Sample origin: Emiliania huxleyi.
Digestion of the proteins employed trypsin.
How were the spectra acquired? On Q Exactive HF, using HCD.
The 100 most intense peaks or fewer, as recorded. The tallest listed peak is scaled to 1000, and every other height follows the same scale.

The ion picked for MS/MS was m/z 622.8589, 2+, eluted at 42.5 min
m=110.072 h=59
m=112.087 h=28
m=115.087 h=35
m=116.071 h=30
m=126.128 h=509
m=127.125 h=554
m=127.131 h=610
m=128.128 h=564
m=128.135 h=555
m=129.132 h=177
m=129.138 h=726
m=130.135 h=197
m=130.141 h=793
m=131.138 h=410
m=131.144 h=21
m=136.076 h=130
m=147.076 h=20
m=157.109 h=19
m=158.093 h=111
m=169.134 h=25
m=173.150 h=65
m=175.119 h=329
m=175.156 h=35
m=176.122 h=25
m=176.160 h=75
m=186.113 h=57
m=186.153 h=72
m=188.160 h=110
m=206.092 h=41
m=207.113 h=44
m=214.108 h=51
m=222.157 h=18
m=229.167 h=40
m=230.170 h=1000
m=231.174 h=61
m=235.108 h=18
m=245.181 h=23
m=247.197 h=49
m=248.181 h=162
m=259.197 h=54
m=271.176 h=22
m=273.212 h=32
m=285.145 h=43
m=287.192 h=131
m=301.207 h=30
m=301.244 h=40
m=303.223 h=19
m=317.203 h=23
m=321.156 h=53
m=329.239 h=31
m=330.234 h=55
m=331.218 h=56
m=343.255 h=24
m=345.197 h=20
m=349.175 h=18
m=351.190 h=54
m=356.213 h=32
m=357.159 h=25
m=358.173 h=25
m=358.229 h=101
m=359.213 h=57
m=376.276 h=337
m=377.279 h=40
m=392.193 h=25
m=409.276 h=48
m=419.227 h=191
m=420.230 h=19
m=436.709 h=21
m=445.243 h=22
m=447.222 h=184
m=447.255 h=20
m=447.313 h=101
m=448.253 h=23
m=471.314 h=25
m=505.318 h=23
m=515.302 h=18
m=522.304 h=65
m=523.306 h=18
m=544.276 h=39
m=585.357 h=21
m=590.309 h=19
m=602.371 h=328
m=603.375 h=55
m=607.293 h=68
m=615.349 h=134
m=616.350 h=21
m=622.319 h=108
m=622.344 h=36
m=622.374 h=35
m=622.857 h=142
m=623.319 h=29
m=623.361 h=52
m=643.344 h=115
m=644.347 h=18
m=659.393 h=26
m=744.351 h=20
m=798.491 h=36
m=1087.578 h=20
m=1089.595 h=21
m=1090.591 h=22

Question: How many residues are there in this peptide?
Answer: Residues: 7.

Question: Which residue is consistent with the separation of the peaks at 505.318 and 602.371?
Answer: Difference 97.053, in line with proline (P) (residue mass 97.053).

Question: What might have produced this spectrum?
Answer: (+229.16)-GC(+57.02)PVPEK(+229.16)
Est. probability: 98%

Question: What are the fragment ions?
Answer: [(376.276, "y1 +K(+229.16)"), (505.318, "y2 +E"), (602.371, "y3 +P"), (798.491, "y5 +PV"), (287.192, "b1 +(+229.16)-G"), (447.222, "b2 +C(+57.02)"), (544.276, "b3 +P"), (643.344, "b4 +V"), (259.197, "a1"), (419.227, "a2"), (615.349, "a4"), (622.857, "precursor^2"), (357.159, "internal C(+57.02)PV"), (230.170, "whole tag"), (126.128, "reporter ion"), (127.125, "reporter ion"), (127.131, "reporter ion"), (128.128, "reporter ion"), (128.135, "reporter ion"), (129.132, "reporter ion"), (129.138, "reporter ion"), (130.135, "reporter ion"), (130.141, "reporter ion"), (131.138, "reporter ion"), (131.144, "reporter ion"), (231.174, "whole tag iso1"), (377.279, "y1 iso1"), (420.230, "a2 iso1"), (603.375, "y3 iso1"), (616.350, "a4 iso1"), (623.361, "precursor^2 iso1"), (644.347, "b4 iso1")]

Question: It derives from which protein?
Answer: Plastid lipid-associated protein/fibrillin conserved domain-containing protein (EMIHUDRAFT_447420, R1FRA0), residues 170 to 176.